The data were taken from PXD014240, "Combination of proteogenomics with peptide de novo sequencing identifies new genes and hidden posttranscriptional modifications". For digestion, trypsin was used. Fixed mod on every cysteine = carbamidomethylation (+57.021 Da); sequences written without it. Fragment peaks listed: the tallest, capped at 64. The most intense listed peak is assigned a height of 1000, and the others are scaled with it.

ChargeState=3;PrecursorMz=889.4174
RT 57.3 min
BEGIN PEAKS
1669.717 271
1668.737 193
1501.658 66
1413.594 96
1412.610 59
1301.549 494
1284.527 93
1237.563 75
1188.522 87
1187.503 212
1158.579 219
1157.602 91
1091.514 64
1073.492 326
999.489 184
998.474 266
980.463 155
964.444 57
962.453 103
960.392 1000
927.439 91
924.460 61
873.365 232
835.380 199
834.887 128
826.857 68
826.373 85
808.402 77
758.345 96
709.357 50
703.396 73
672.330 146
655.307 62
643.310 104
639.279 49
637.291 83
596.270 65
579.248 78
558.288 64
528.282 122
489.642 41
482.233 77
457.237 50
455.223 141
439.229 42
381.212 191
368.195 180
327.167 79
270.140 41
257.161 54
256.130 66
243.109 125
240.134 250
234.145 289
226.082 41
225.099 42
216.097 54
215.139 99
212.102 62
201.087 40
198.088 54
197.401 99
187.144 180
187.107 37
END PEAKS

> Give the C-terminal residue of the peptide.
It is lysine (K).

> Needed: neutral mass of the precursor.
Taking the proton mass 1.00728 off the m/z and then multiplying by 3 gives 2665.230 Da.

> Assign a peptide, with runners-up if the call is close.
TLQNTNPSAAPAAQNNLSDDDFFSK
How sure: 0.99

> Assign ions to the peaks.
a2: 187.144
int(NT-18): 198.088
int(NP): 212.102
b2: 215.139
int(NT): 216.097
y2: 234.145
int(AAP): 240.134
int(QN): 243.109
y4-17^2: 256.130
int(PSAA): 327.167
int(PAAQ): 368.195
y3: 381.212
b4-18: 439.229
b4: 457.237
int(PAAQN): 482.233
y4: 528.282
b5: 558.288
y5: 643.310
b6-17: 655.307
b6: 672.330
y6: 758.345
y15-17^2: 826.373
y15^2: 834.887
y7: 873.365
b9: 927.439
y8: 960.392
b10-18: 980.463
b10: 998.474
y9: 1073.492
y10: 1187.503
y11-17: 1284.527
y11: 1301.549
y12-17: 1412.610
y15: 1668.737